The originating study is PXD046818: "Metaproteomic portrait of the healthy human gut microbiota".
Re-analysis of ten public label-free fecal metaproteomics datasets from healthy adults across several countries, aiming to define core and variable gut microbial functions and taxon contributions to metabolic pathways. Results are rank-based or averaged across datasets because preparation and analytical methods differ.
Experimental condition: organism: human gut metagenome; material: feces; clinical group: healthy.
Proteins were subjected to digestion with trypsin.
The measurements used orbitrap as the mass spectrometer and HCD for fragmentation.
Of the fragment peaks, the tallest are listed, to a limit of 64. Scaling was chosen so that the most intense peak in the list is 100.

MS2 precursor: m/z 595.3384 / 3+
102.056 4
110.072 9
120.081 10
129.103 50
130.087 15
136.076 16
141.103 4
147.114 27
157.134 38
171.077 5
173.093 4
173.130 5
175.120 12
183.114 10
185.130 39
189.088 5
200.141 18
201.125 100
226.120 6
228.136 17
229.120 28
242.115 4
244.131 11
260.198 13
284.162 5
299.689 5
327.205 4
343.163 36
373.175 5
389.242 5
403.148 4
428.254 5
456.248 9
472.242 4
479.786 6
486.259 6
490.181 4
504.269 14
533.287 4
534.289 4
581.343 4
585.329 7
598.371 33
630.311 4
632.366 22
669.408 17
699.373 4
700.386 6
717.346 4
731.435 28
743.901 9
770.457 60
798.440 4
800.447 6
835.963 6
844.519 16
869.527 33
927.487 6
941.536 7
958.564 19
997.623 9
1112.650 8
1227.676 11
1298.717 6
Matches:
- IALSTADDKVTAPVNIR | 99%
Molecular formula: C77H134N22O26 | Calculated mass: 1782.9840 Da | Share of listed intensity explained: 35% | Cleavages seen: 13 of 16
Peak assignments: y7 770.457, b2 185.130, a2 157.134, y8 869.527, y5 598.371, y6 669.408, y1 175.120, y11 1227.676, y14²⁺ 743.901, y9 997.623, y10 1112.650, y15²⁺ 800.447, y13²⁺ 700.386, y16²⁺ 835.963, y12 1298.717, y5²⁺ 299.689, y5-NH3 581.343, int(VNI) 327.205, int(TADD) 403.148